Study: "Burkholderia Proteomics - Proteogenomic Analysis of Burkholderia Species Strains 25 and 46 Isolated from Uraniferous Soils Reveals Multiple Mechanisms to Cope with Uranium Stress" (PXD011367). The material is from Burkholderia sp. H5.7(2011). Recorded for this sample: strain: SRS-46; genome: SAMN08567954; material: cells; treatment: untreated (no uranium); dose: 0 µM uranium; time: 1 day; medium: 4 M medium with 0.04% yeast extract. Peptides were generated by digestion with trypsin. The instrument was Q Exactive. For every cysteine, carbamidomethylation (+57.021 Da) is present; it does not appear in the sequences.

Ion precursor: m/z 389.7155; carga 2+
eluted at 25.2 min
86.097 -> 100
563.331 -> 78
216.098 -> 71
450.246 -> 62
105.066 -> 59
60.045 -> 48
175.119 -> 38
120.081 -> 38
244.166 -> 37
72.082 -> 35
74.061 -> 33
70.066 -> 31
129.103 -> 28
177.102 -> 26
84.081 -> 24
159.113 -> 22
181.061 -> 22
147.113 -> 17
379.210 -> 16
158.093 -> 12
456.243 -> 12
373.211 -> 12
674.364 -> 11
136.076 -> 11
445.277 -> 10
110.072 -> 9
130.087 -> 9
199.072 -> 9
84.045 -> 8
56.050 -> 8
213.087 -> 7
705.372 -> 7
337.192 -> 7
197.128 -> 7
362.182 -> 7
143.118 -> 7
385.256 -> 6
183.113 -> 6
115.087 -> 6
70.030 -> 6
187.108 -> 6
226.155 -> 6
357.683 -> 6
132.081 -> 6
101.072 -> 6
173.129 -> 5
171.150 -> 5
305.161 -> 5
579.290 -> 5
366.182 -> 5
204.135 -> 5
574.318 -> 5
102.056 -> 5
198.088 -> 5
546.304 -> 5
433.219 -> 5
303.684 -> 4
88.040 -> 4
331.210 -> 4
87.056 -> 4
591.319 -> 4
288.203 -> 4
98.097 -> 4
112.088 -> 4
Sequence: SQIAGFR (probable)
Elemental formula: C34H55N11O10
Mass error: +4.0 ppm
Intensity explained: 49%
Bonds covered: 4 of 6
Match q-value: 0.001
Measured neutral mass: 777.416 Da
Order not shown by the fragments: S1-Q2, G5-F6
Annotation: 60.045 is a1, 84.045 is imm. Q-NH3, 86.097 is imm. L/I, 101.072 is imm. Q, 112.088 is imm. R-NH3, 120.081 is imm. F, 158.093 is y1-NH3, 175.119 is y1, 198.088 is b2-H2O, 199.072 is b2-NH3, 216.098 is b2, 305.161 is y2-NH3, 362.182 is y3-NH3, 379.210 is y3, 433.219 is y4-NH3, 450.246 is y4, 546.304 is y5-NH3, 563.331 is y5, 674.364 is y6-NH3